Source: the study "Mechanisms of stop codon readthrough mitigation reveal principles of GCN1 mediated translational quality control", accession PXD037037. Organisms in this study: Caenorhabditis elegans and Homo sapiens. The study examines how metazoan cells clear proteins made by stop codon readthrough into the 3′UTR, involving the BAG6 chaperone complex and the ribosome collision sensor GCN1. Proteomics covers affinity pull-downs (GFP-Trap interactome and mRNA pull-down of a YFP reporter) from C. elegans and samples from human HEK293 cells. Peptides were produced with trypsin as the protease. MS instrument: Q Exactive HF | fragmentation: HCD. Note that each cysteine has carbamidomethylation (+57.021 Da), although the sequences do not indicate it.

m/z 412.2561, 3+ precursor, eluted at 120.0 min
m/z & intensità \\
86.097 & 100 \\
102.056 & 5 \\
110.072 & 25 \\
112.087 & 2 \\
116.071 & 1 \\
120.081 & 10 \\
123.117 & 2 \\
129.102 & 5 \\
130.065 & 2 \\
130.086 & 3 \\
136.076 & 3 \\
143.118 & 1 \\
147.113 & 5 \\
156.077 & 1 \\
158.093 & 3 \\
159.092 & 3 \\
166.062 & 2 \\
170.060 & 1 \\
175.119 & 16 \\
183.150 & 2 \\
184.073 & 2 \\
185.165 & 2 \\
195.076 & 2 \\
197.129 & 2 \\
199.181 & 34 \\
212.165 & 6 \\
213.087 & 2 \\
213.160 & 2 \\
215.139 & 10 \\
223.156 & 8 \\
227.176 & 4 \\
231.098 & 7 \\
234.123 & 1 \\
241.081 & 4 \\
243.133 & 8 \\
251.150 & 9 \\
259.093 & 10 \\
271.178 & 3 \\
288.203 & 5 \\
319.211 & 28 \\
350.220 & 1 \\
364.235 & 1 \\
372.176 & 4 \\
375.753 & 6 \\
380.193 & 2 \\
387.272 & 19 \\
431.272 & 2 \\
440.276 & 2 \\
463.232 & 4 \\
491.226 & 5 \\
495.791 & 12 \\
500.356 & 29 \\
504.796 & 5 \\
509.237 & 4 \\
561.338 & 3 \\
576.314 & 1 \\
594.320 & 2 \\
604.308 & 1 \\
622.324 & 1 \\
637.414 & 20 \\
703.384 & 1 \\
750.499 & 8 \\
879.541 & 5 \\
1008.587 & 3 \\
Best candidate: LIEELHIVLR [99%]
Cleavages seen: 9 of 9; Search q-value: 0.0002; Order not fixed by the main ion series: none
Peak assignments:
ion	m/z
Imm-L/I	86.097
Imm-E	102.056
Imm-H	110.072
Imm-R-NH3	112.087
y1-NH3+	158.093
y1+	175.119
int IV-CO	185.165
a2+	199.181
int IV	213.160
int IE-CO	215.139
int LH-CO	223.156
b2+	227.176
int EE-CO	231.098
int EE-H2O	241.081
int IE	243.133
int LH	251.150
int EE	259.093
y2-NH3+	271.178
y2+	288.203
y5++	319.211
int HIV	350.220
int LHI	364.235
int IEE	372.176
y6++	375.753
int ELH	380.193
y3+	387.272
y7-H2O++	431.272
y7++	440.276
y8-H2O++	495.791
y4+	500.356
y8++	504.796
int EELH	509.237
y9++	561.338
y5+	637.414
y6+	750.499
y7+	879.541
y8+	1008.587